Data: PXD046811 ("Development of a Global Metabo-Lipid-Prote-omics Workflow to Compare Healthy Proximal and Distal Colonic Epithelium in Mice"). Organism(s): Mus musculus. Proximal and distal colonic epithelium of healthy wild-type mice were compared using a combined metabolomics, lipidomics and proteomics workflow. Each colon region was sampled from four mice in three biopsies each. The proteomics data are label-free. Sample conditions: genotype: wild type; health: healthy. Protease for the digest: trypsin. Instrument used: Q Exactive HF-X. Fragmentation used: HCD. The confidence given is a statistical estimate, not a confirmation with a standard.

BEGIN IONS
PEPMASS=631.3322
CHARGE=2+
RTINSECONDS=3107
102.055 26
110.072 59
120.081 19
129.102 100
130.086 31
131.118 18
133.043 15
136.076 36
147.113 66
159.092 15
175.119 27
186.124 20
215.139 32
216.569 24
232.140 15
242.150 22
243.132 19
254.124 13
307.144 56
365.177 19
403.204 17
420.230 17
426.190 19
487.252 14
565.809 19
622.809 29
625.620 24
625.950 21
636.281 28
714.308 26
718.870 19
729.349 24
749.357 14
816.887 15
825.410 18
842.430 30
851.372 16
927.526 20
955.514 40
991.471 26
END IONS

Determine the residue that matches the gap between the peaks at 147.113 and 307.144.
Measured gap 160.031 versus residue mass 160.031: a match to cysteine (C) with carbamidomethylation.

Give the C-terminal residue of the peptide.
Residue: lysine (K).

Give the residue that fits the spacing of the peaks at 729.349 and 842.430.
Spacing 113.081 -> leucine or isoleucine (L/I), residue mass 113.084.

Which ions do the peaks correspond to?
147.113 y1+; 307.144 y2+; 420.230 y3+; 729.349 b6+; 365.177 b6++; 842.430 b7+; 955.514 b8+; 129.102 y1-H2O+; 130.086 y1-NH3+; 403.204 y3-NH3+; 825.410 b7-NH3+; 927.526 a8+; 133.043 immonium C(cam)

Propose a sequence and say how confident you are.
RGC(+57.02)INQLLC(+57.02)K (prob. 99%)

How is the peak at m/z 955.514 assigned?
The ion at m/z 955.514 is b8+, corresponding to the first 8 residues (RGCINQLL), charge 1+.